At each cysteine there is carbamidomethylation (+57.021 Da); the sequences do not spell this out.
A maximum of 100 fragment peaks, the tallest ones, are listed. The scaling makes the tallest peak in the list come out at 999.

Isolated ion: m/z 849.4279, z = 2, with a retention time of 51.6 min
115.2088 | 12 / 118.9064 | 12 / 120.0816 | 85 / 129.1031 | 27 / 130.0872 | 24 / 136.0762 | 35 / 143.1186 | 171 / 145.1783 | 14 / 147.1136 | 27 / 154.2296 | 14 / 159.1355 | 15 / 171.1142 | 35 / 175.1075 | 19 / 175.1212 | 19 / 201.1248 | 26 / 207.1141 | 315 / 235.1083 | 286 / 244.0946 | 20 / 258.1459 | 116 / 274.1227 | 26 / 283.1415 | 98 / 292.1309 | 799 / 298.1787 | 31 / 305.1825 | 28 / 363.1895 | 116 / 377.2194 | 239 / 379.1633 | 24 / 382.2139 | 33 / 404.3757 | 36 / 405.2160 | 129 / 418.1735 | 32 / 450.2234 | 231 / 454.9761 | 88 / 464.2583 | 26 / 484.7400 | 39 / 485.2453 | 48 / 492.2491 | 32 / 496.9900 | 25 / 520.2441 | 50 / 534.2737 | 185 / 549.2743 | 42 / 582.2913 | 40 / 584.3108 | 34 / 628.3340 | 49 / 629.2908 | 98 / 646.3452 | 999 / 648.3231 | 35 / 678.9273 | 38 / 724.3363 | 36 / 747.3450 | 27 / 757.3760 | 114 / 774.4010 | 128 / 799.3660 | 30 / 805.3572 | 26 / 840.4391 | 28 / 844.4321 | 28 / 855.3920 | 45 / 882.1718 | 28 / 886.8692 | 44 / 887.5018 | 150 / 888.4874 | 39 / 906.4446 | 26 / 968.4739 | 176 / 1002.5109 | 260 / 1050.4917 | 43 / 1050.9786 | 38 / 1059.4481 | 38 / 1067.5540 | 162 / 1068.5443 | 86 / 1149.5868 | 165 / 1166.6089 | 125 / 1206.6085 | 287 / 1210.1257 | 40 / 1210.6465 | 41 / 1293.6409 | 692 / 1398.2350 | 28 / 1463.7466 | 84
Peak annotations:
* 147.1136 = y1
* 363.1895 = y3
* 450.2234 = y4
* 646.3452 = y6
* 774.4010 = y7
* 1002.5109 = y9
* 1149.5868 = y10
* 1206.6085 = y11
* 1293.6409 = y12
* 1463.7466 = y14
* 235.1083 = b2
* 292.1309 = b3
* 405.2160 = b4
* 492.2491 = b5
* 549.2743 = b6
* 129.1031 = y1-H2O
* 130.0872 = y1-NH3
* 258.1459 = y2-H2O
* 628.3340 = y6-H2O
* 757.3760 = y7-NH3
* 274.1227 = b3-H2O
* 906.4446 = b9-H2O
* 207.1141 = a2
* 377.2194 = a4
* 143.1186 = internal GI-CO
* 171.1142 = internal GI
* 201.1248 = internal IS
* 120.0816 = imm F
Top hit: SFGISGFDLQPVSSEK, 0.99
Modifications: none
Chemical formula: C76H116N18O26
Theoretical neutral mass: 1696.8308 Da
Mass error: +6.1 ppm
Intensity explained: 70%
Taxon: Homo sapiens
Measured neutral mass: 1696.841 Da
Order not fixed by the main ion series: S1-F2, D8-L9, P11-V12, S14-E15

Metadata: Derived from Homo sapiens. Fragment ions were generated by HCD.